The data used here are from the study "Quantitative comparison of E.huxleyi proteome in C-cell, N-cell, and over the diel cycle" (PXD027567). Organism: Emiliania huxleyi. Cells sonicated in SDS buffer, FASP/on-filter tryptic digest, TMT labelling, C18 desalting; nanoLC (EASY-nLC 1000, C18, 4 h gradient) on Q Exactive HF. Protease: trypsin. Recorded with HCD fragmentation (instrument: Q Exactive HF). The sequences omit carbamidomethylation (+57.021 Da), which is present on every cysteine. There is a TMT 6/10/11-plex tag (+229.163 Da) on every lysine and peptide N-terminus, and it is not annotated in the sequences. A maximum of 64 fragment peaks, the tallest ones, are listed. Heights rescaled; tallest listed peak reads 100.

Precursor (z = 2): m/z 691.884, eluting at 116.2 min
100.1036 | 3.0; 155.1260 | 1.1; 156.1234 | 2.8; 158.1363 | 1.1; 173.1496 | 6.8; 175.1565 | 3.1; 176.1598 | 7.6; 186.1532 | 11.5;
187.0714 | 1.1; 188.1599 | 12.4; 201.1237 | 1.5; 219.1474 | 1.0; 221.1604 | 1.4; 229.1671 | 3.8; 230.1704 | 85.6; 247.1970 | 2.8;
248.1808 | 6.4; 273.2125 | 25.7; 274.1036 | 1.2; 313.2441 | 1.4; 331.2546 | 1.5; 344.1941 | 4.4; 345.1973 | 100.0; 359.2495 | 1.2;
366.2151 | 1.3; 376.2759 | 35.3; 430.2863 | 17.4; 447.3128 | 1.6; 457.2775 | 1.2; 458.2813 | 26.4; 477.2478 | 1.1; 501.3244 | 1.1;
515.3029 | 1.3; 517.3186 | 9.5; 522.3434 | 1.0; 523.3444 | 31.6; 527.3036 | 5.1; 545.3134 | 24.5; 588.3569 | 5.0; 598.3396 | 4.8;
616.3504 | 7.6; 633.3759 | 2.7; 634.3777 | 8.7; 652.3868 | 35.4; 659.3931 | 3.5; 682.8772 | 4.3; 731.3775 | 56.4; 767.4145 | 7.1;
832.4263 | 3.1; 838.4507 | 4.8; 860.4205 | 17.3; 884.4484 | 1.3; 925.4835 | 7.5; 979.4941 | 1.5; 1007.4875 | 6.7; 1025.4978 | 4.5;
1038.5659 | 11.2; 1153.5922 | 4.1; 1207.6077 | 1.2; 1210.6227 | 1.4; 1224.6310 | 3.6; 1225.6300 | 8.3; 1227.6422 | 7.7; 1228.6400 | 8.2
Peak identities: 345.1973 is b1, 230.1704 is intact tag, 731.3775 is b5, 652.3868 is y3, 376.2759 is y1, 523.3444 is y2, 458.2813 is b2, 545.3134 is b3, 430.2863 is a2, 860.4205 is b6, 1038.5659 is y7, 517.3186 is a3, 634.3777 is y3-H2O, 616.3504 is b4, 925.4835 is y6, 767.4145 is y4, 1007.4875 is b7, 527.3036 is b3-H2O, 588.3569 is a4, 598.3396 is b4-H2O, 838.4507 is y5, 682.8772 is p-H2O^2, 832.4263 is a6, 201.1237 is int(LS), 979.4941 is a7, 274.1036 is int(SAD), 359.2495 is y1-NH3, 187.0714 is int(AD)
Best candidate: DLSADEFK
Chance of being right: 99%
Modifications: only the fixed ones
Formula: C56[13C]8H101N11[15N]2O20
Calculated mass: 1381.7495 Da
Matched intensity: 77%
Backbone bonds with an ion: 7 of 7
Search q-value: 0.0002
From protein: Light harvesting protein (Lhcf75, R1EFU9)
Protein's organism: Emiliania huxleyi
Observed mass: 1381.753 Da
Order not fixed by the main ion series: none